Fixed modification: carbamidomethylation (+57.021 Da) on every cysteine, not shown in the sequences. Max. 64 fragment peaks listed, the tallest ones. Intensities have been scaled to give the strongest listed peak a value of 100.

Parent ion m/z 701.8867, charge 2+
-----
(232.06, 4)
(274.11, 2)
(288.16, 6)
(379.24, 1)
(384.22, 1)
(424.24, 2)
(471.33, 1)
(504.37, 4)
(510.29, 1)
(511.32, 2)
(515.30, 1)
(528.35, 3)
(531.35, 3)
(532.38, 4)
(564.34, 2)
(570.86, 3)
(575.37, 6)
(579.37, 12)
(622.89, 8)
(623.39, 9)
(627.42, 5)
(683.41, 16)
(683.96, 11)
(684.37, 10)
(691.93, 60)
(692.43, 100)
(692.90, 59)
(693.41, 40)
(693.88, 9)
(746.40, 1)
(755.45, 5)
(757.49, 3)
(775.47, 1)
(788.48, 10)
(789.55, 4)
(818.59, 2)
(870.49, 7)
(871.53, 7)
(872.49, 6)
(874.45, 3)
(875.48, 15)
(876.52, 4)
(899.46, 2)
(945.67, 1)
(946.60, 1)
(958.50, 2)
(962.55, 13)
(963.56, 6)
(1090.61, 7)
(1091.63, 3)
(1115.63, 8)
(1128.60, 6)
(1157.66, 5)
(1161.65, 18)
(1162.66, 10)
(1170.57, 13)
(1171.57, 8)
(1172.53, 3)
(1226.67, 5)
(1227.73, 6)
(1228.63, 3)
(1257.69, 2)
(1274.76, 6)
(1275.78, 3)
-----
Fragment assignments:
* 288.16 = y2 +IR
* 504.37 = y4 +SE
* 575.37 = y5 +A
* 788.48 = y8 +AAA
* 875.48 = y9 +S
* 962.55 = y10 +S
* 1090.61 = y11 +Q
* 1161.65 = y12 +A
* 1274.76 = y13 +L
* 528.35 = b5
* 757.49 = b8 +SAA
* 1115.63 = b12
* 1257.69 = y13-NH3
* 511.32 = b5-NH3
* 692.43 = p-H2O++
* 789.55 = y8 iso1
* 876.52 = y9 iso1
* 963.56 = y10 iso1
* 1091.63 = y11 iso1
* 1162.66 = y12 iso1
* 1275.78 = y13 iso1
Possible identities:
- KLAQSSAAAASEIR, 99%
Modifications: none
Matched intensity: 40%
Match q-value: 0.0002
Protein: Chemotaxis protein (BAE27_04895, A0A1E7YVW1)
Observed mass: 1401.759 Da
Order not fixed by the main ion series: S11-E12, I13-R14

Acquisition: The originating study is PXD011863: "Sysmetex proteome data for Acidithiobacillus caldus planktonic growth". The sample derives from Acidithiobacillus caldus. The sample: material: planktonic cells. Digestion protease: trypsin. Measurements were performed with LTQ Orbitrap Elite as the instrument. Fragments were measured at unit resolution, so match them within 0.5 m/z.